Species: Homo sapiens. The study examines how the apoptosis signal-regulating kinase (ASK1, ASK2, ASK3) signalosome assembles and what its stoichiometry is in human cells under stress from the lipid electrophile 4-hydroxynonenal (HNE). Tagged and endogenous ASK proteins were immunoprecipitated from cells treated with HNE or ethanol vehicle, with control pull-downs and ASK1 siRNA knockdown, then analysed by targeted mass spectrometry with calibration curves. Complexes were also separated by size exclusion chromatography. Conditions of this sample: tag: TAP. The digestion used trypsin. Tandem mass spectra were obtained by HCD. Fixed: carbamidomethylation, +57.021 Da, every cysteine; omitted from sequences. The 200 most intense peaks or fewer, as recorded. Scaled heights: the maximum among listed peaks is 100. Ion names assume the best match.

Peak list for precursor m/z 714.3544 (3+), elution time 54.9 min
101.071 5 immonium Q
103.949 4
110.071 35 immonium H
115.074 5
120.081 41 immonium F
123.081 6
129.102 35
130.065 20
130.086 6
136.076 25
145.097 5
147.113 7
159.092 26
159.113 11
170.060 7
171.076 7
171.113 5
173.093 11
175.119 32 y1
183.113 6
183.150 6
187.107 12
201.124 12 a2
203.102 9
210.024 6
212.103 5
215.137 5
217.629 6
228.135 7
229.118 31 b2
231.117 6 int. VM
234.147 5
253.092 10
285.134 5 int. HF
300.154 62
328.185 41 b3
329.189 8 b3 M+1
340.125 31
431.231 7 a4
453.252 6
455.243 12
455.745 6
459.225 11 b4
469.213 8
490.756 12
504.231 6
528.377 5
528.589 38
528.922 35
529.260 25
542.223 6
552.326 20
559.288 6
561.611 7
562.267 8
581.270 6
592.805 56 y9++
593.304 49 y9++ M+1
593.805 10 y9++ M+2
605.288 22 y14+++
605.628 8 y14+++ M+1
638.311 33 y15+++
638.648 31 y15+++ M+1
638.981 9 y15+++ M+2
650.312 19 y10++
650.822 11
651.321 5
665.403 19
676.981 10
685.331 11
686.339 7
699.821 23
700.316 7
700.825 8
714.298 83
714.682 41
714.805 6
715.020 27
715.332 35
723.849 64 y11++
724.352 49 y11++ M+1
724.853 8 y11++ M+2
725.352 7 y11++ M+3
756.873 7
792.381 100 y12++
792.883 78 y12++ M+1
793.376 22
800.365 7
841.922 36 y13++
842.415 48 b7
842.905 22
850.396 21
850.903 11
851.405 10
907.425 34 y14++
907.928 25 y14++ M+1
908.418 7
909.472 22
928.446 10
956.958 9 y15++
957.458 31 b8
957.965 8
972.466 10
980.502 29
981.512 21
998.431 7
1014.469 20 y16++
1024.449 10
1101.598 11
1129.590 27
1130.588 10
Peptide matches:
* IDVMVHFDLPQQEERER, 0.99
Modifications: none
Precursor mass error: +2.0 ppm
Order not fixed by the main ion series: L9-E16